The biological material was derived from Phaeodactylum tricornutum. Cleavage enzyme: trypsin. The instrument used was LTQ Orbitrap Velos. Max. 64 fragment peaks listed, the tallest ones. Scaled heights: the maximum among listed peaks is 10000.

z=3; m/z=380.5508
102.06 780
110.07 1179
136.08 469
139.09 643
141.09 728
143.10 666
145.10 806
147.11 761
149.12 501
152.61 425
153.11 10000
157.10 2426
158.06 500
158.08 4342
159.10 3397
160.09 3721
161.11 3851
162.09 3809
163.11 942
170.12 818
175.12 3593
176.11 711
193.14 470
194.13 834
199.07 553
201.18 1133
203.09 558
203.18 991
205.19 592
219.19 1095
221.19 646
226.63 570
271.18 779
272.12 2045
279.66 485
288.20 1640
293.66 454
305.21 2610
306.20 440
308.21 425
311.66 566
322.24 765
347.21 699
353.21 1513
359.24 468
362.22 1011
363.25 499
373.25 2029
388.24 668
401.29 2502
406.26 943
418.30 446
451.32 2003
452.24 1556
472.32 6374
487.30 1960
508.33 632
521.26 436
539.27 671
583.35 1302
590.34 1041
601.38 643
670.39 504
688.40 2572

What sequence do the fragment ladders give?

For the precursor at m/z 380.5508 in charge state 3+, the neutral mass is 1138.631 Da.

Stepping through the y ions from the C-terminus, beginning from water plus a proton (19.018):
y1 175.12: +156.10 = R
y2 288.20: +113.08 = L/I
y3 401.29: +113.09 = L/I
y4 472.32: +71.03 = A
y6 688.40: +216.08 = a gap, perhaps D + T, or E + S
Step from the final y ion to the whole peptide (MH+): 451.24 = M(+15.99) with the terminal +304.21

Together the steps give (+304.21)-M(+15.99)[216.08 Da]ALLR, with each open stretch written as its mass. L = Leu or Ile.

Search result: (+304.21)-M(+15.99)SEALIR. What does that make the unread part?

216.08 = SE (calculated 216.075)
Its calculated mass is 1138.632 Da, and the precursor gives 1138.631.

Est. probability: 99%
Annotated peaks: E immonium 102.06; y1 175.12; y2-NH3 271.18; y2 288.20; cleaved tag 305.21; y3 401.29; b1 452.24; y4 472.32; y5-H2O 583.35; y6-H2O 670.39; y6 688.40